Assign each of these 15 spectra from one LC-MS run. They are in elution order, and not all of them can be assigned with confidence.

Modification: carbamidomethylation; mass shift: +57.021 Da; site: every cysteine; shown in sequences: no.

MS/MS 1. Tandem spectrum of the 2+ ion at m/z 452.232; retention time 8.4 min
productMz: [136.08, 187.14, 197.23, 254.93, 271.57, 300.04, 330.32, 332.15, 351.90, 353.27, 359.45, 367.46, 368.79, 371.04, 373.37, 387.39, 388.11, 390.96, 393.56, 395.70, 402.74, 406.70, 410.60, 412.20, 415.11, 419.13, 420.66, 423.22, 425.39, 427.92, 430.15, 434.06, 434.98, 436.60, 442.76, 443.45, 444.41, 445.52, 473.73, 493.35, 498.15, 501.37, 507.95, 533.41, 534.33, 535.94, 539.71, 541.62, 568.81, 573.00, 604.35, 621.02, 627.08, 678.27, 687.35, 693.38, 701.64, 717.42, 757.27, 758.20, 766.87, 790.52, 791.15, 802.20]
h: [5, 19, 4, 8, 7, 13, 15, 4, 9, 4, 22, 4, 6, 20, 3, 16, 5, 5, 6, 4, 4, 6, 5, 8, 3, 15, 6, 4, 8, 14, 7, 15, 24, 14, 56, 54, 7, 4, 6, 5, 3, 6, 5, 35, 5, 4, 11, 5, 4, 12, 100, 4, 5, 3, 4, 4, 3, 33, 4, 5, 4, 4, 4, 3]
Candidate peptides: {"DALANSNAK": "90%"}
Bond coverage: 6 of 8
Peaks accounted for:
- 187.14: b2
- 300.04: b3
- 332.15: y3
- 353.27: b4-H2O
- 359.45: y7 2+
- 371.04: b4
- 419.13: y4
- 442.76: precursor-H2O 2+
- 533.41: y5
- 534.33: y5 M+1
- 604.35: y6
- 717.42: y7
- 757.27: b8

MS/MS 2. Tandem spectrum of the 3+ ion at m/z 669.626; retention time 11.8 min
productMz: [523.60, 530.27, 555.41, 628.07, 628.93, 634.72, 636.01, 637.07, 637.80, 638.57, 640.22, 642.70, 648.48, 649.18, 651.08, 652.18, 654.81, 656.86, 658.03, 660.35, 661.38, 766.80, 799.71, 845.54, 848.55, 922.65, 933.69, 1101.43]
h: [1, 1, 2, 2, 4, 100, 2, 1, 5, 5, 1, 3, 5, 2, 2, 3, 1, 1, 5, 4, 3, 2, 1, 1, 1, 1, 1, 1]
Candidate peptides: no reliable match

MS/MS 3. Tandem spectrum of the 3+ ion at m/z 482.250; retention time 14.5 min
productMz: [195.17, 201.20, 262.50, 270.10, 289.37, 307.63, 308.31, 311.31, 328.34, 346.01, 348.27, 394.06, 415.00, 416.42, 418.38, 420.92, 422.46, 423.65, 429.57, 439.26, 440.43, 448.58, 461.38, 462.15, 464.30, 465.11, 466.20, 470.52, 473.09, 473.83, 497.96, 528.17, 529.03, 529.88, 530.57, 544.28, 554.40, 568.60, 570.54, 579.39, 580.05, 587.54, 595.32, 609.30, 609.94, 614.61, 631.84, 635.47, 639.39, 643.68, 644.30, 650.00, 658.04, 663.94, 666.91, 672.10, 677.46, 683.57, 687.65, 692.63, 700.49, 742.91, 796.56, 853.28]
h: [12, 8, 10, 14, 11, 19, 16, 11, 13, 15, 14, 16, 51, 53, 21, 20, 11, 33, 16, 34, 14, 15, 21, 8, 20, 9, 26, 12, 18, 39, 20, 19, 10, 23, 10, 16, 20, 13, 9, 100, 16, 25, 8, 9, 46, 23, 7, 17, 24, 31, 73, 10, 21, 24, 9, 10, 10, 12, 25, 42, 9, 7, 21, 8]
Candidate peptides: {"ASEVDDSRPTVIR": "40%"}
Peaks accounted for:
- 270.10: b3-H2O or y2-H2O
- 415.00: y7 2+
- 529.88: b10 2+ or y9 2+
- 579.39: y10 2+ or b11 2+
- 644.30: y11 2+
- 687.65: y12 2+

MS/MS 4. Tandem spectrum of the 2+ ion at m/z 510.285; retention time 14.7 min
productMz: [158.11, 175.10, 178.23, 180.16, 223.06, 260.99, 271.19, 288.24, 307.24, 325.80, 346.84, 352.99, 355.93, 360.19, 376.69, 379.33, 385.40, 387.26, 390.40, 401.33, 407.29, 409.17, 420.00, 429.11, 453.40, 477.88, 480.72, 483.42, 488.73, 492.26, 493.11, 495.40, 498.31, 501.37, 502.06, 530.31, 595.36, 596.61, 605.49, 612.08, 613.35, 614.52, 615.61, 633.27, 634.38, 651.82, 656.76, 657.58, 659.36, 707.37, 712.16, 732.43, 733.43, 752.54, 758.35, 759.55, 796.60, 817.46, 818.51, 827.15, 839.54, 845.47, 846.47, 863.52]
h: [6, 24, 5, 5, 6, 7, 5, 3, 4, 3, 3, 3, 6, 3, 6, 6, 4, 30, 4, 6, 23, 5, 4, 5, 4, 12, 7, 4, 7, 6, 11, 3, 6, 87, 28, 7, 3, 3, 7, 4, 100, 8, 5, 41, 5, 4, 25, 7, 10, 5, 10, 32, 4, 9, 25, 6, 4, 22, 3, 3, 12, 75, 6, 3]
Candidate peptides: {"YSRPEVLR": "95%"}
Bond coverage: 4 of 7
Peaks accounted for:
- 158.11: y1-NH3
- 175.10: y1
- 223.06: a2
- 271.19: y2-NH3
- 288.24: y2
- 387.26: y3
- 407.29: b3
- 498.31: y4-H2O
- 501.37: precursor-H2O 2+
- 502.06: precursor-NH3 2+
- 595.36: y5-H2O
- 613.35: y5
- 614.52: y5 M+1
- 633.27: b5
- 634.38: b5 M+1
- 732.43: b6
- 733.43: b6 M+1
- 817.46: a7
- 839.54: y7-NH3
- 845.47: b7
- 846.47: b7 M+1

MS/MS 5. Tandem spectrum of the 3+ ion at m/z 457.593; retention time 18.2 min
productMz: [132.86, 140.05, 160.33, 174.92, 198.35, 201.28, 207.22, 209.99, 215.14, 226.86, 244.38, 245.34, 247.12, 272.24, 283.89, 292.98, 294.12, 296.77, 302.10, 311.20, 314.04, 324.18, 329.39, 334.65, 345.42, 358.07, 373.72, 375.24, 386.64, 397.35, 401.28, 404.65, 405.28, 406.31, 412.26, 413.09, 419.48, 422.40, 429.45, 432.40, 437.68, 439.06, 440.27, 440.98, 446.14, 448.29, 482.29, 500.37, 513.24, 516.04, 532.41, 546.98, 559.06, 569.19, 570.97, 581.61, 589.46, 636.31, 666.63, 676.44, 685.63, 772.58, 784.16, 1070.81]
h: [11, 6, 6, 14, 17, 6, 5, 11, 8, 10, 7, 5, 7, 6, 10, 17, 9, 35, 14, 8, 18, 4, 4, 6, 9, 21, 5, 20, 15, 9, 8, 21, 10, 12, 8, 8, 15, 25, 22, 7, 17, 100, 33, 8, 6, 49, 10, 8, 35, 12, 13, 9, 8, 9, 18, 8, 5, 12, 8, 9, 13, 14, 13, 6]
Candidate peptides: none found

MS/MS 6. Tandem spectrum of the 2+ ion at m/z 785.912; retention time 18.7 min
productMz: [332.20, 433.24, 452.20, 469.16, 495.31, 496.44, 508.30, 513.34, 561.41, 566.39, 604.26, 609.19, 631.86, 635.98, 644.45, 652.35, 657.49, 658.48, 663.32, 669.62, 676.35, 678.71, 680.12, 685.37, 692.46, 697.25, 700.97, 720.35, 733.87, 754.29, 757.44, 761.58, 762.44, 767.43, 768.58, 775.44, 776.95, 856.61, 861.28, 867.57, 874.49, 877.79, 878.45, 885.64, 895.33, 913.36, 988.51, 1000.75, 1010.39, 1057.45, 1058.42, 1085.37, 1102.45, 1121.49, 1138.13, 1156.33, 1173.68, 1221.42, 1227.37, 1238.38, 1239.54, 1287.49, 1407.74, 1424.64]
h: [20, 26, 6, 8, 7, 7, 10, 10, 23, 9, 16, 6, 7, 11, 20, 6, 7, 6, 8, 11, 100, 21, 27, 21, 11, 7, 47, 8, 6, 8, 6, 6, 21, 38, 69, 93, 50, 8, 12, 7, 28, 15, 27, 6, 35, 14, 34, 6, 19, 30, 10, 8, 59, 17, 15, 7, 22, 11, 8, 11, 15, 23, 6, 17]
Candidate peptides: {"YSFDLKIPPEPHK": "30%"}
Peaks accounted for:
- 495.31: b4-H2O
- 513.34: b4
- 609.19: b5-NH3
- 644.45: b11 2+
- 754.29: b6
- 776.95: precursor-H2O 2+
- 867.57: b7
- 1173.68: y10
- 1287.49: b11
- 1424.64: b12

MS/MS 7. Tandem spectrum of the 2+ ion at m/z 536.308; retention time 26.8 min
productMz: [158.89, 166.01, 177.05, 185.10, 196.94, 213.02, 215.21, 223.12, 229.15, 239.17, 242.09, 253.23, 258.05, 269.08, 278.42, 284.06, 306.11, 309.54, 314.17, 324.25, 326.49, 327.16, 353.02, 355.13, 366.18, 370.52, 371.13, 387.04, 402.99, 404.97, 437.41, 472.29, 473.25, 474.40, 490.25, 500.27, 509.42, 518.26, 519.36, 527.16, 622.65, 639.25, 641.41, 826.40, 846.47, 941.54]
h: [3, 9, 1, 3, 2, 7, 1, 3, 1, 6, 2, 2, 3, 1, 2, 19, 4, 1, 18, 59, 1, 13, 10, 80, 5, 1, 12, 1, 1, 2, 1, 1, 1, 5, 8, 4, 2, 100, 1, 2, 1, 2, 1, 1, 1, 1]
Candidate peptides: unidentified

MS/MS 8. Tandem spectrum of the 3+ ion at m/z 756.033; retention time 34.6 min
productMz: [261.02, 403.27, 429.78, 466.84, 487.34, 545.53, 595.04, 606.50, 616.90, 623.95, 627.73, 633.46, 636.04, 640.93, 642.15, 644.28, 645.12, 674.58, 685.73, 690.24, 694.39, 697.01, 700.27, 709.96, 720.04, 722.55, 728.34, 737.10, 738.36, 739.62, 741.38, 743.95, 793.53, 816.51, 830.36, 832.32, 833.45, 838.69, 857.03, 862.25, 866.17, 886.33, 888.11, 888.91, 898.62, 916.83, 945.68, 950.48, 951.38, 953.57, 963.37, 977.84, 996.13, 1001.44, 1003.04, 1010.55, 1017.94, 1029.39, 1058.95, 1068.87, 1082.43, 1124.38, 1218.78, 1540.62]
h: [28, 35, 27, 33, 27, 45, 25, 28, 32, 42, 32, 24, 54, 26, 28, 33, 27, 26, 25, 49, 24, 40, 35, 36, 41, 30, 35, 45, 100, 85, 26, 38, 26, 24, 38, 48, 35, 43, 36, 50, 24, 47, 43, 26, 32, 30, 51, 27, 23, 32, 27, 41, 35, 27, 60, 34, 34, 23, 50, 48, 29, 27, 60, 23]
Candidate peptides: no reliable match

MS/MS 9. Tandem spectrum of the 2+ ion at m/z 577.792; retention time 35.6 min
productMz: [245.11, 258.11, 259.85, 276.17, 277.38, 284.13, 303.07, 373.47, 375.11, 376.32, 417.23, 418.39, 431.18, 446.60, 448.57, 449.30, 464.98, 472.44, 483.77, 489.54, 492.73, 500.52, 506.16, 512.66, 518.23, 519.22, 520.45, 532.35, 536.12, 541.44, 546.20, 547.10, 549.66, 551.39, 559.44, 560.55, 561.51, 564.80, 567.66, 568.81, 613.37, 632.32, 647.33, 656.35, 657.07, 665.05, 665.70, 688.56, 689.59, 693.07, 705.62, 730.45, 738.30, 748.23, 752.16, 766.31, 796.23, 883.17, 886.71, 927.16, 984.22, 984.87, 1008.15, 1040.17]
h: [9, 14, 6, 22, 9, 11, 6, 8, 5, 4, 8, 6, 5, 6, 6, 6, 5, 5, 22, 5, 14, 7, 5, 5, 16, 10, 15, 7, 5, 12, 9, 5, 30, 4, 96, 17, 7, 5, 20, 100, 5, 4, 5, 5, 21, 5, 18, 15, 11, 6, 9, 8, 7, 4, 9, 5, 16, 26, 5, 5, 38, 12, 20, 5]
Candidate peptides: {"GITSMEEFLK": "99%"}
Bond coverage: 9 of 9
Peaks accounted for:
- 259.85: y2
- 483.77: y8-H2O 2+
- 492.73: y8 2+
- 536.12: y4
- 549.66: y9 2+
- 568.81: precursor-H2O 2+
- 665.05: y5
- 748.23: b7
- 796.23: y6
- 883.17: y7
- 984.22: y8
- 1008.15: b9

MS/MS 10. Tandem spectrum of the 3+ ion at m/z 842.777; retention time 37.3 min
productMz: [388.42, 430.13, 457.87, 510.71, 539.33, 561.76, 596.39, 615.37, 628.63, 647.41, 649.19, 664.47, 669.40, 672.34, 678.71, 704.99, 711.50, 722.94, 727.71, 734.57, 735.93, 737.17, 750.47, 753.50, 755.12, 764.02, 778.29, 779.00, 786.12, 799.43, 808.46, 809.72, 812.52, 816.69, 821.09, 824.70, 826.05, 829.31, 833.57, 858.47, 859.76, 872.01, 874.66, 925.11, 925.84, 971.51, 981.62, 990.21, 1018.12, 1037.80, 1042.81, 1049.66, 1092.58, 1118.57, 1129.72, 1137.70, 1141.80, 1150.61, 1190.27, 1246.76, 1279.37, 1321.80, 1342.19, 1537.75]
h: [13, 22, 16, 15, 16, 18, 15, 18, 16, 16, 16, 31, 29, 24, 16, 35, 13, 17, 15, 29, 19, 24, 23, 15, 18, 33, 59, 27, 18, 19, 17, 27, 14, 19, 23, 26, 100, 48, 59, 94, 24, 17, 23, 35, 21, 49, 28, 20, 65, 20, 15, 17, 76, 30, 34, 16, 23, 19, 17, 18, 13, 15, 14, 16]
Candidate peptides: {"TGLAPVYHIQQAEFLPESDAVLK": "90%"}
Bond coverage: 5 of 22
Peaks accounted for:
- 430.13: y4 or y8 2+
- 539.33: b6
- 615.37: y6-NH3 or y11-H2O 2+
- 704.99: b13 2+
- 778.29: b14 2+
- 826.05: b15-H2O 2+
- 858.47: y8
- 874.66: b16-H2O 2+
- 971.51: y9
- 1092.58: y19 2+
- 1118.57: y10
- 1537.75: b14-H2O

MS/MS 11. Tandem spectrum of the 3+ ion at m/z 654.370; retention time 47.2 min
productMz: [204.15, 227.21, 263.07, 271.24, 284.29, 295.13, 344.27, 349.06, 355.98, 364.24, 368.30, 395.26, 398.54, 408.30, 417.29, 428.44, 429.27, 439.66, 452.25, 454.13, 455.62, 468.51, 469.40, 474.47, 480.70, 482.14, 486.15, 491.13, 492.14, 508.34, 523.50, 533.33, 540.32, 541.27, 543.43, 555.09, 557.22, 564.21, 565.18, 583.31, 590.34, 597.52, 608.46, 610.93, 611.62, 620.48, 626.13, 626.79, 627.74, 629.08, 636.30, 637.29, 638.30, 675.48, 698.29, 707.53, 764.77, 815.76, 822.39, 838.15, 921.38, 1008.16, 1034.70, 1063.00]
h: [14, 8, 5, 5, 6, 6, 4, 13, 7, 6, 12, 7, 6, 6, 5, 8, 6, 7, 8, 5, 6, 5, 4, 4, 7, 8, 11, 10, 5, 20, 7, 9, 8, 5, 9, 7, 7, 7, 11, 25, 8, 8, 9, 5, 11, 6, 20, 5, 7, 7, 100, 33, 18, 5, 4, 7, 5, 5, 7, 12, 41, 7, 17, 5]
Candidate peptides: none found

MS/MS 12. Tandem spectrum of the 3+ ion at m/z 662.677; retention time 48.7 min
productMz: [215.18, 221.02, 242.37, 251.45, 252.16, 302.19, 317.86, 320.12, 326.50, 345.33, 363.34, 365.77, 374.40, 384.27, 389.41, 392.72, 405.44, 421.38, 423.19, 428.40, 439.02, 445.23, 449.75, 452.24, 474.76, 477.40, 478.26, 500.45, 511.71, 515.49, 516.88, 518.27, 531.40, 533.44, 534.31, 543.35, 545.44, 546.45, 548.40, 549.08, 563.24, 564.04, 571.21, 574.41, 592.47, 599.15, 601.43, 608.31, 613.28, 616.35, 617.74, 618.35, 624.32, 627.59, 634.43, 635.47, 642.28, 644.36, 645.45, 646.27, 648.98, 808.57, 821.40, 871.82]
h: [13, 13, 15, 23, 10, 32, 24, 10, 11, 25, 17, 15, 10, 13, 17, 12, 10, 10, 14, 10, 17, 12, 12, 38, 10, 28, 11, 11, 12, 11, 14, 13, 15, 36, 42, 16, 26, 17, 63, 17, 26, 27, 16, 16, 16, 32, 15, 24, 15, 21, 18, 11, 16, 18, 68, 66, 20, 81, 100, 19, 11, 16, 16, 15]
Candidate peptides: unidentified

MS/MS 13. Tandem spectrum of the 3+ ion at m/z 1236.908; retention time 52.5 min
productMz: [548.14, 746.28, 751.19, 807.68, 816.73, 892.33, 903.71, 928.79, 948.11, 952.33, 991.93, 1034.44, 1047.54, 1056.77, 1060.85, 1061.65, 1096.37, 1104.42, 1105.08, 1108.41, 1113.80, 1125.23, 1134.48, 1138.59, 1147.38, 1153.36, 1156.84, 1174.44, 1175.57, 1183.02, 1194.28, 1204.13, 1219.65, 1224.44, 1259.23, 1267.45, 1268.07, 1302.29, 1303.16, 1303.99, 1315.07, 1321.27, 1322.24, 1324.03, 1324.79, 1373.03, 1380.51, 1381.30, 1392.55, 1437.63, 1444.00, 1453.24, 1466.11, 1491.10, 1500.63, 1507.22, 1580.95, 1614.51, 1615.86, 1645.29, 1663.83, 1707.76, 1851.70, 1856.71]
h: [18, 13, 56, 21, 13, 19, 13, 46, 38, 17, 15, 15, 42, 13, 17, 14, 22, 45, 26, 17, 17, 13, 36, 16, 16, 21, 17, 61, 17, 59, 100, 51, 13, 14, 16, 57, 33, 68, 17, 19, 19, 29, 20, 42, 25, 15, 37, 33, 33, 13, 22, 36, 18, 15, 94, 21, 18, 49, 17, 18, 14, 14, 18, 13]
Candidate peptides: no confident match

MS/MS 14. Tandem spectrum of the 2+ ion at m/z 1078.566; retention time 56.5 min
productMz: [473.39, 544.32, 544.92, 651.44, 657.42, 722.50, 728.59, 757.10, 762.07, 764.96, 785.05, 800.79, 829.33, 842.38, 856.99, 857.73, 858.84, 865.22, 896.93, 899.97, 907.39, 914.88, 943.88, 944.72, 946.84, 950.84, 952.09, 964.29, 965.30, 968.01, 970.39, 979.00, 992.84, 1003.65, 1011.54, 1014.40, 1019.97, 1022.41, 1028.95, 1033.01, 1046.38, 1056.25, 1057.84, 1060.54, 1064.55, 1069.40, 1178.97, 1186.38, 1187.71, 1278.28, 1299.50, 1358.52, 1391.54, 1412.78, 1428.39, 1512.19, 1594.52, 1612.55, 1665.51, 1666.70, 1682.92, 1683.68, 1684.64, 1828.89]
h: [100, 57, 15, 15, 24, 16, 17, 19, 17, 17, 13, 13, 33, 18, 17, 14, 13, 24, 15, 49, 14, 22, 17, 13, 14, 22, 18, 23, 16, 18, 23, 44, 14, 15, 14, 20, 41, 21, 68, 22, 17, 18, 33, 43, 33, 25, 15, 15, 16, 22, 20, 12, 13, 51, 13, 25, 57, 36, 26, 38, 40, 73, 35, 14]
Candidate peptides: not identified

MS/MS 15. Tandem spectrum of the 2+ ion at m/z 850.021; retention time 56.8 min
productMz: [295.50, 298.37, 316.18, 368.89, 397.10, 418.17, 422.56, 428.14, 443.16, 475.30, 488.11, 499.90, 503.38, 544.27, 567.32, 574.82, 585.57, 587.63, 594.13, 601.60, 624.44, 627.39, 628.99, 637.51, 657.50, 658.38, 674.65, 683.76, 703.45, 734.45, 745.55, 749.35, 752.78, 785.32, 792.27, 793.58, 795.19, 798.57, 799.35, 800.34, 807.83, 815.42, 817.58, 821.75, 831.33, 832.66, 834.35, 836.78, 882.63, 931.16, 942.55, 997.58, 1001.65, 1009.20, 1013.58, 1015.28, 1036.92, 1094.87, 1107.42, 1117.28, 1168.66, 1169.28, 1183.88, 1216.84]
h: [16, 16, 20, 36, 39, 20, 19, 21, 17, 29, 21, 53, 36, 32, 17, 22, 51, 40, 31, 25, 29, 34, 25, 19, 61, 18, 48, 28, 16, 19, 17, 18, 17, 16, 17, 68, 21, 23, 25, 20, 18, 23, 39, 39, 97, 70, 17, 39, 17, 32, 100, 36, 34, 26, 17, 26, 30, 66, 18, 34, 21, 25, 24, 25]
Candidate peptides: {"ALFIASVDPLSLAILR": "35%"}
Peaks accounted for:
- 585.57: y5
- 817.58: b8
- 882.63: y8
- 997.58: y9
- 1183.88: y11

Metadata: The study's record names Acetobacterium wieringae and Anaerotignum neopropionicum DSM 3847. The sample: strain: Acetobacterium wieringae strain JM + Anaerotignum neopropionicum DSM 3847; material: cell pellet; treatment: carbon monoxide with 20 mM acetate; medium: basal medium with 1 mM formate, 0.1 g/L yeast extract, 20 mM acetate, CO/N2/CO2 (50:30:20) headspace; time: day 4; extract: SDS lysate, in-gel trypsin digest; fraction: gel slice 2. The protease used was trypsin. The instrument was LTQ Orbitrap, and the fragmentation method was CID. Fragment m/z values are accurate only to about 0.5.